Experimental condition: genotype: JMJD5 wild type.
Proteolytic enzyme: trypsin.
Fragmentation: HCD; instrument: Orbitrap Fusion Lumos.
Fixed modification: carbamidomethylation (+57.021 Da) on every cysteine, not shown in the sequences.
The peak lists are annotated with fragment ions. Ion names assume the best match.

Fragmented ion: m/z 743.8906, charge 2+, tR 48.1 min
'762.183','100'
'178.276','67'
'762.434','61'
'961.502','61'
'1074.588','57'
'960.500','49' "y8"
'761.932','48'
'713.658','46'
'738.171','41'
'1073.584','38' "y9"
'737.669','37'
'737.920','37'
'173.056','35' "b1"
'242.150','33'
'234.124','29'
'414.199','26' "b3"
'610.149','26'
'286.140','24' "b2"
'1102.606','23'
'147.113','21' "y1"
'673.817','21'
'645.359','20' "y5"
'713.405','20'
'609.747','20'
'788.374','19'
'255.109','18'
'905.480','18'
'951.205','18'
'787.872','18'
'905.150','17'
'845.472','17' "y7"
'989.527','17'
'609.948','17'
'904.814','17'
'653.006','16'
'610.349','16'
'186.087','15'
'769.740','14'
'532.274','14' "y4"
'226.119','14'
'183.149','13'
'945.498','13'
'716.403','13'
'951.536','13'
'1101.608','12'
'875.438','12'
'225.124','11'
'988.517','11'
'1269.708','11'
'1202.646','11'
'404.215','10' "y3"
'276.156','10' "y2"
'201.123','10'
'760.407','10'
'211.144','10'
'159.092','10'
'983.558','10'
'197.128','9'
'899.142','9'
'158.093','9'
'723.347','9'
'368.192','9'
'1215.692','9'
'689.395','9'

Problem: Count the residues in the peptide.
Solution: Peptide length = 12 residues.

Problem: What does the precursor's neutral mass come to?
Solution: Neutral mass: 1485.767 Da; formula: (m/z − 1.00728) × 2.

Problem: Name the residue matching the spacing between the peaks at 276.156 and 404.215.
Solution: Spacing 128.059 -> glutamine (Q), residue mass 128.059.

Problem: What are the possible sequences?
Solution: [Carbamyl]-ELQIDSLLQQEK
Posterior probability: 90%
Next best: none close

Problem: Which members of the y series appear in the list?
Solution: y1, y2, y3, y4, y5, y7, y8 and y9.